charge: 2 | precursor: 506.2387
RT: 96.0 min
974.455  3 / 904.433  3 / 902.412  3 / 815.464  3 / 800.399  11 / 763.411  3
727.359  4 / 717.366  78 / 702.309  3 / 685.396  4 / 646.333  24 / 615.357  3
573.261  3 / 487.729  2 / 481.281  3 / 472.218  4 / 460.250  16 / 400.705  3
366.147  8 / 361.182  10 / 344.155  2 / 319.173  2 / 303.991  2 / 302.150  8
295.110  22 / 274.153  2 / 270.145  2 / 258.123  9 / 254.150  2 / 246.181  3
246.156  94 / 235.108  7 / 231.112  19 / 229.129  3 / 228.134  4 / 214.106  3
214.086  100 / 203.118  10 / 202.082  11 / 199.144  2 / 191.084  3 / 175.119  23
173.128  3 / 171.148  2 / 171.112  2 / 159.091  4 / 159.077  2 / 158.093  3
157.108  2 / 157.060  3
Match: FM[Oxidation]AWVDAR 99%
Modified residues: oxidation on M2 | Formula: C46H66N12O12S | Calculated mass: 1010.4644 Da | Precursor error: -1.5 ppm | Share of listed intensity explained: 63% | Cleavages seen: 6 of 7 | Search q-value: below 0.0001 | Organism: Pseudomonas aeruginosa | Order not fixed by the main ion series: F1-M2
Marked peaks:
157.108	y(1)-18
158.093	y(1)-17
159.091	imm. W
175.119	y(1)
229.129	y(2)-17
231.112	b(2)-64
246.156	y(2)
258.123	internal AW
295.110	b(2)
302.150	b(3)-64
344.155	y(3)-17
361.182	y(3)
366.147	b(3)
460.250	y(4)
472.218	internal AWVD
646.333	y(5)
717.366	y(6)
800.399	y(7)-64

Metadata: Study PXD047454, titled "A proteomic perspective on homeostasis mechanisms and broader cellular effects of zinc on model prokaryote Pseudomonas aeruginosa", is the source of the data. The biological source of the sample is Pseudomonas aeruginosa PAO1. Recorded for this sample: material: cells; medium: M9 minimal medium; time: 16 h (mid-log phase). Digestion enzyme: trypsin. Instrument for these spectra: Q Exactive.